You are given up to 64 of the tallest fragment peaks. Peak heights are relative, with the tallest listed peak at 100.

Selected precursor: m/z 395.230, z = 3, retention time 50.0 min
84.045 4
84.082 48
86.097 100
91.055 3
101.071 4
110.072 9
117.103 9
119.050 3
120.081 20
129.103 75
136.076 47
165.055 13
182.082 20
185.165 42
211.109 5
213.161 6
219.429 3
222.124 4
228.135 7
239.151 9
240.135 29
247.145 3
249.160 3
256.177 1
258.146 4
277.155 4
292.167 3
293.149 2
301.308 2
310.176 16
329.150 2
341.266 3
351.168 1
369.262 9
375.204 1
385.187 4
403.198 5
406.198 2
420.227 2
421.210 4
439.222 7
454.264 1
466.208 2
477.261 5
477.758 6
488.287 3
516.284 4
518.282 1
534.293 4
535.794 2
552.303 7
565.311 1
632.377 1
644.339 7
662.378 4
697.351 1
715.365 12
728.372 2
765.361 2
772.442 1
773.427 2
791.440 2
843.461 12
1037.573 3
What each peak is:
86.097,imm L/I
84.082,imm K-NH3
136.076,imm Y
185.165,a_2
240.135,int. EK-H2O
182.082,y_1
310.176,y_2
843.461,y_6
715.365,y_5
552.303,y_4
439.222,y_3
228.135,int. VQ
213.161,b_2
211.109,y_3-H2O²⁺
477.261,y_7-H2O²⁺
421.210,y_3-H2O
277.155,int. YL
84.045,imm E-H2O
534.293,y_4-H2O
101.071,imm Q
258.146,int. EK
249.160,int. YL-CO
292.167,y_2-H2O
420.227,int. QKY
293.149,y_2-NH3
406.198,int. YLE
535.794,y_8²⁺
632.377,b_5
697.351,y_5-H2O
Proposed peptide: LVQKYLEKY
P(correct): 99%
Modifications: none
Formula: C57H90N12O15
Explained intensity: 65%
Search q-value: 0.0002
Protein: Interstitial collagenase (MMP1, P03956)
Residues: 33-41
Species: Homo sapiens
Order not shown by the fragments: none

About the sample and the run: Sample from Homo sapiens. Sample conditions: extract: MHC class I immunoprecipitated peptides. Which protease was used? None; the peptides were measured undigested. The experiment used orbitrap as its mass spectrometer.